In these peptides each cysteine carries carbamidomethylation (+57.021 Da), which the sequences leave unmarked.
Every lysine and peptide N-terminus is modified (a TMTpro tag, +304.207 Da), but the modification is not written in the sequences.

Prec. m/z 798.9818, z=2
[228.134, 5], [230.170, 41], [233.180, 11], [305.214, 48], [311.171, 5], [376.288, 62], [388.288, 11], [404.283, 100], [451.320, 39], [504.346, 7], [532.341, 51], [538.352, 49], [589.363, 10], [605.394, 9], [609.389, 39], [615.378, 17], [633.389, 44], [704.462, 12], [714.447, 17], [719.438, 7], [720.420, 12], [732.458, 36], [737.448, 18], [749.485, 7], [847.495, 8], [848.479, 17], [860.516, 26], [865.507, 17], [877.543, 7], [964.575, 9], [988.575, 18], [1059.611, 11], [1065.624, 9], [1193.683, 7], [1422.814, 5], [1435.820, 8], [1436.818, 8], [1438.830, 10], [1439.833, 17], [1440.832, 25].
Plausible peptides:
- VQTVQQASK - very strong, 99%
Modifications: only the fixed ones
Formula: C57[13C]14H123N15[15N]4O21
Calculated mass: 1595.9492 Da
Error: -0.1 ppm
Explained intensity: 81%
Bonds covered: 8 of 8
From protein: Latexin (Lxn, Q64361)
Location: 35-43
Neutral mass: 1595.949 Da
Annotation: 228.134 -> internal VQ; 305.214 -> whole tag; 376.288 -> a1; 404.283 -> b1; 451.320 -> y1; 504.346 -> a2; 532.341 -> b2; 538.352 -> y2; 605.394 -> a3; 609.389 -> y3; 615.378 -> b3-H2O; 633.389 -> b3; 704.462 -> a4; 714.447 -> b4-H2O; 719.438 -> y4-H2O; 720.420 -> y4-NH3; 732.458 -> b4; 737.448 -> y4; 847.495 -> y5-H2O; 848.479 -> y5-NH3; 860.516 -> b5; 865.507 -> y5; 964.575 -> y6; 988.575 -> b6; 1059.611 -> b7; 1065.624 -> y7; 1193.683 -> y8

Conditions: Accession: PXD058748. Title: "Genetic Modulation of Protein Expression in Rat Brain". Organism of origin: Rattus norvegicus. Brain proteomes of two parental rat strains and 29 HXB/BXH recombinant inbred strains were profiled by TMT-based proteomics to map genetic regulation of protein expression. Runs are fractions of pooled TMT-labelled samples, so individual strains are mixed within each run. Recorded for this sample: material: whole brain. Cleavage enzyme: trypsin. Fragmentation was carried out by HCD, with Orbitrap Fusion as the instrument.